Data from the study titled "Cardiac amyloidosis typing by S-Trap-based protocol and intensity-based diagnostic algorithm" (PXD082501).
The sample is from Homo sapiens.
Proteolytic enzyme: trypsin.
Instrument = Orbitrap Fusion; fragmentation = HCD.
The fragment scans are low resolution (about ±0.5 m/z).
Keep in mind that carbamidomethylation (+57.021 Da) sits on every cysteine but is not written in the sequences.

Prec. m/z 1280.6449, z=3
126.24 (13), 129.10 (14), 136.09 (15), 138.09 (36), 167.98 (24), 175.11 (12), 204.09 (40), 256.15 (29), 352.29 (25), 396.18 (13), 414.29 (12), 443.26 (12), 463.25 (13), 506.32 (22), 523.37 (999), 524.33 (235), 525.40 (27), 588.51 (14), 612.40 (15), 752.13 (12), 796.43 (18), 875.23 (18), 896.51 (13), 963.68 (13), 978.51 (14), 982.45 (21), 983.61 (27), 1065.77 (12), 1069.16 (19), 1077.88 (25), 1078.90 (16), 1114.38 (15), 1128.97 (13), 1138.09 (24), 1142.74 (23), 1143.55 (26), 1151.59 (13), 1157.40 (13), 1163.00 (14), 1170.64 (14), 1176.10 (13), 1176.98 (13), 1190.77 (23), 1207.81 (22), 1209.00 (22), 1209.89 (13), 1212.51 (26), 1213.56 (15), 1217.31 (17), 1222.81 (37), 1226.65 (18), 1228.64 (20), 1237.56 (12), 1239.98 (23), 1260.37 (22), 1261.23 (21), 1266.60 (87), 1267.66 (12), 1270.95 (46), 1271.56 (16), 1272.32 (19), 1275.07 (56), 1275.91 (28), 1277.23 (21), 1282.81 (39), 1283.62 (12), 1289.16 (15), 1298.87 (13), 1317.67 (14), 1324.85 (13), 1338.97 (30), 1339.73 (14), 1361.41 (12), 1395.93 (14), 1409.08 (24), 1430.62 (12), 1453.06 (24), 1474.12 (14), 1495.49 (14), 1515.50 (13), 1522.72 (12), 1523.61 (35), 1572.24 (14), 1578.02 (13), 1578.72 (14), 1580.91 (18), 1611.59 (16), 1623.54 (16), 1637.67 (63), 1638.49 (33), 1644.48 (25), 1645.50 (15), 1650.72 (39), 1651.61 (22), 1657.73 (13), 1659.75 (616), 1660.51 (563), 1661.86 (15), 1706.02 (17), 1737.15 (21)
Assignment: ASPGTPGTPELRPTFSPAFSRPSAFSSLAEASDPGPPR (confidence 90%)
Molecular formula: C170H259N47O55
Monoisotopic mass: 3838.8915 Da
Mass error: +5.6 ppm
Intensity explained: 47%
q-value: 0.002
Protein match: LIM domain-binding protein 3 (LDB3, O75112)
Location: 128-165
Taxon: Homo sapiens
Neutral mass: 3838.913 Da
Order not shown by the fragments: A1-P3, G4-R12, P13-T14, F15-D33, P34-R38
Assigned peaks: 256.15 is b3 | 352.29 is y3-NH3 | 506.32 is y5-NH3 | 523.37 is y5 | 524.33 is y5 13C | 1239.98 is y24²⁺ | 1266.60 is y13-NH3 | 1267.66 is y13-NH3 13C | 1338.97 is y26²⁺ | 1659.75 is b33²⁺